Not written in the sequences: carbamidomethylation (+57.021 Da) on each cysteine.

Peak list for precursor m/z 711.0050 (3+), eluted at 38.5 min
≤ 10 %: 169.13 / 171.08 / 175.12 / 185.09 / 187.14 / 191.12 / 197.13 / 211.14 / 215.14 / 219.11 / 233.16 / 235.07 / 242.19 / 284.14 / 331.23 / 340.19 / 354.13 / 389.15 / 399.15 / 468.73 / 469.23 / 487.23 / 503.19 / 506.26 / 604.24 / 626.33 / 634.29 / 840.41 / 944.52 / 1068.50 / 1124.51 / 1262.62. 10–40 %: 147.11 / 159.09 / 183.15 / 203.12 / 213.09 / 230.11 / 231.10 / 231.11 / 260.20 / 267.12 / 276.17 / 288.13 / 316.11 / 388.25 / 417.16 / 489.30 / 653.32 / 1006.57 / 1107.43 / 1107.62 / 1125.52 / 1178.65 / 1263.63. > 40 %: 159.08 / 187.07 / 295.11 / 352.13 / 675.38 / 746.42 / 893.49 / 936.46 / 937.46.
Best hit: GEETSTNSM(+15.99)ATIFAWTGALK
Reliability: 99%
Modifications: oxidation on M9
Precursor mass error: -0.4 ppm
Intensity explained: 53%
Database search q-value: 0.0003
Interpreted peaks: 147.11 y(1), 159.08 a(2), 159.09 imm(W), 187.07 b(2), 187.14 int. TI-CO, 191.12 int. FA-CO, 197.13 int. TI-H2O, 213.09 int. ET-H2O, 215.14 int. TI, 219.11 int. FA, 230.11 int. TGA, 231.10 int. ET, 235.07 int. SM(+15.99), 242.19 y(2)-H2O, 260.20 y(2), 288.13 int. WT, 316.11 b(3), 331.23 y(3), 388.25 y(4), 399.15 b(4)-H2O, 417.16 b(4), 489.30 y(5), 675.38 y(6), 746.42 y(7), 893.49 y(8), 1006.57 y(9), 1107.43 b(11)-H2O, 1107.62 y(10), 1178.65 y(11)
Another precursor seems to contribute: M(+15.99)FGMPWFTETR, charge 2, m/z 709.81; its peaks: 175.12 y(1), 276.17 y(2), 295.11 b(2), 352.13 b(3), 506.26 y(4), 653.32 y(5), 936.46 y(7), 1124.51 y(9)

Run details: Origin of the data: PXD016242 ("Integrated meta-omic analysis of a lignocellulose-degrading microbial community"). Cells separated from substrate by centrifugation, bead-beating lysis, SDS-PAGE with each lane cut into 16 slices, in-gel trypsin digestion, C18 desalting; nanoLC-MS/MS on Q Exactive, 90 min gradient, data-dependent top-10, label-free quantification. Recorded for this sample: organism: SEM1b microbial consortium (Ruminiclostridium thermocellum, Coprothermobacter proteolyticus, Methanothermobacter thermautotrophicus and others); material: cells from culture; medium: spruce cellulose medium; time: 18 h. Digestion enzyme: trypsin. Instrument: Q Exactive (fragmentation by HCD).